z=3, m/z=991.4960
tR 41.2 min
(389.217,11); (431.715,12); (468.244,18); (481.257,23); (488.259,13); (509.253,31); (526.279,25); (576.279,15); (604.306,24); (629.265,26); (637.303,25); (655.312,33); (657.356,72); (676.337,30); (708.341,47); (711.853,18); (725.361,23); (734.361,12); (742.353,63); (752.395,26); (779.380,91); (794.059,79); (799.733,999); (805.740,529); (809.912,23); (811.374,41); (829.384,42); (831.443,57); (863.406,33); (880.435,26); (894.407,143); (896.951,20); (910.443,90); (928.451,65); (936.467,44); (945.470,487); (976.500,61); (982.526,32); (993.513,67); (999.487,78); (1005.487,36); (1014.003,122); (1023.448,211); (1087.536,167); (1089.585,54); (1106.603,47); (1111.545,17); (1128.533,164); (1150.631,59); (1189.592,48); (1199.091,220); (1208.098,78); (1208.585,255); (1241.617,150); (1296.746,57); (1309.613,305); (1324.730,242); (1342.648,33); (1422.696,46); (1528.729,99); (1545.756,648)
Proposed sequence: AGTYRHLFHPEQLITGKEDAANNYAR
How sure: almost certain
Mods: none
Elemental formula: C131H198N40O40
Precursor error: -0.9 ppm
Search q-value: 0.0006
Protein's organism: Bos taurus
Stretches of unproven order: A1-L7, E11-L13, T15-G16, N22-R26
Assigned peaks: 637.30 [y5], 708.34 [y6], 779.38 [y7], 894.41 [y8], 1023.45 [y9], 576.28 [y10²⁺], 1309.61 [y12], 655.31 [y12²⁺], 1422.70 [y13], 711.85 [y13²⁺], 896.95 [y16²⁺], 945.47 [y17²⁺], 1014.00 [y18²⁺], 1087.54 [y19²⁺], 936.47 [y17-H2O²⁺], 1005.49 [y18-NH3²⁺], 468.24 [internal PEQL]

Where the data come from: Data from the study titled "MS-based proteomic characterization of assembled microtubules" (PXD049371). The sample is from Bos taurus. Experimental condition: material: purified brain tubulin; treatment: none (purified tubulin). Digest: trypsin. The instrument used was Q Exactive HF.